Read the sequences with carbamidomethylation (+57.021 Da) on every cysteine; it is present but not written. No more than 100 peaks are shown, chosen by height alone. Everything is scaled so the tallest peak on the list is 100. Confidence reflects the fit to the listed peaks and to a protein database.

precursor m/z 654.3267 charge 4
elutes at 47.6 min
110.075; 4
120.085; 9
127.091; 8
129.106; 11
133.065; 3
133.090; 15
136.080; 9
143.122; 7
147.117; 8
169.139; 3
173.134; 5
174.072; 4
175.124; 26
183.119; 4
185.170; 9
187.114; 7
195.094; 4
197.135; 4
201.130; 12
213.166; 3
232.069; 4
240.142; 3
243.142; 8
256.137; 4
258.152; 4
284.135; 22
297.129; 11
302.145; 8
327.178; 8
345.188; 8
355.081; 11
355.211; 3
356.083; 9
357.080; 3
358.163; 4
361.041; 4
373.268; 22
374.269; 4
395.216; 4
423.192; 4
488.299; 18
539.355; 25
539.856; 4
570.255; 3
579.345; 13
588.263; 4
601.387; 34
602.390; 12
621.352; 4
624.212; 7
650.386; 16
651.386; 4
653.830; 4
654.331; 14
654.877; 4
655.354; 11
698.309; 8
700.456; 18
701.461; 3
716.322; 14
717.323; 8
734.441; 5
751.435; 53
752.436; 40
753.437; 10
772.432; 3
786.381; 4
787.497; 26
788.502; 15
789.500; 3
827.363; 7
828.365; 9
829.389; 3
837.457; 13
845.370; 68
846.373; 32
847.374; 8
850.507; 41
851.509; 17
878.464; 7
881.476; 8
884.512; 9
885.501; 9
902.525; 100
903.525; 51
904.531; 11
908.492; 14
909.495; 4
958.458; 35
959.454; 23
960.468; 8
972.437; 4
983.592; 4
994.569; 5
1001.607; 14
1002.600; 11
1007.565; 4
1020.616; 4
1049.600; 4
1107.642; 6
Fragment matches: b7(3+) (284.135); prec(4+) (654.331)
Match: (ac)-NNWAKGHYTEGAELVDSVLDVVR (uncertain, 45%)
Neutral mass: 2613.278 Da

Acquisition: Organism(s): Homo sapiens. Fragmented by HCD.